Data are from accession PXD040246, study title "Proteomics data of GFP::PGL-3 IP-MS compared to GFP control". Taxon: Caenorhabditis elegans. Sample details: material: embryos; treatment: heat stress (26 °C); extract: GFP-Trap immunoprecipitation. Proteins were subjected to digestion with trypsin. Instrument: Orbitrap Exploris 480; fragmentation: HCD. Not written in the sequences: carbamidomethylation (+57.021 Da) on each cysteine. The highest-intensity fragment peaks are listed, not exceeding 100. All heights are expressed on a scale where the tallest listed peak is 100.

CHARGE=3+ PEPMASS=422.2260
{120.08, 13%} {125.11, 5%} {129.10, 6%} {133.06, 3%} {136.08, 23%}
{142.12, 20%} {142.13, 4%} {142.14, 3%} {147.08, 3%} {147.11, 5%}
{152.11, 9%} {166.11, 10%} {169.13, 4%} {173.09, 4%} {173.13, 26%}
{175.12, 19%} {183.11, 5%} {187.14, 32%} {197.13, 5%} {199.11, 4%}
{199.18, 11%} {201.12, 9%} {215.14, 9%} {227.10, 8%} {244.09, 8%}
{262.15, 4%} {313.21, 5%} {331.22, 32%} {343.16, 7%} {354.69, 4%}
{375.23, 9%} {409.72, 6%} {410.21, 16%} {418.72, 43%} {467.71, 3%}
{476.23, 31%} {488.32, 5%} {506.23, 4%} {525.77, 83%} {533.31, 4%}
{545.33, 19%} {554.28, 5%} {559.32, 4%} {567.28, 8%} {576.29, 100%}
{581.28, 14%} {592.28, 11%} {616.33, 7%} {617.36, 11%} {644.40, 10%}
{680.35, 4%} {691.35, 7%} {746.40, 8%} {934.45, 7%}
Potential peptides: {"LTVDQVYDRR": "almost certain, 99%"}
Calculated monoisotopic mass: 1263.6571 Da | Explained intensity: 71% | Bond coverage: 7 of 9 | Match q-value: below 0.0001 | Protein: Serine/threonine-protein phosphatase 2B catalytic subunit (tax-6, Q0G819) | Position in protein: 53-62 | Species: Caenorhabditis elegans | Observed mass: 1263.656 Da | Order not fixed by the main ion series: V6-D8
Assigned peaks:
m/z 136.08: immonium Y
m/z 166.11: y2++
m/z 173.13: internal-TV-CO
m/z 175.12: y1
m/z 183.11: internal-TV-H2O
m/z 187.14: a2
m/z 197.13: b2-H2O
m/z 201.12: internal-TV
m/z 215.14: b2
m/z 244.09: internal-DQ
m/z 313.21: y2-H2O
m/z 331.22: y2
m/z 343.16: internal-VDQ
m/z 354.69: y5++
m/z 409.72: y6-H2O++
m/z 410.21: y6-NH3++
m/z 418.72: y6++
m/z 476.23: y7++
m/z 525.77: y8++
m/z 567.28: y9-H2O++
m/z 576.29: y9++
m/z 592.28: y4-NH3
m/z 691.35: y5-NH3
m/z 934.45: b8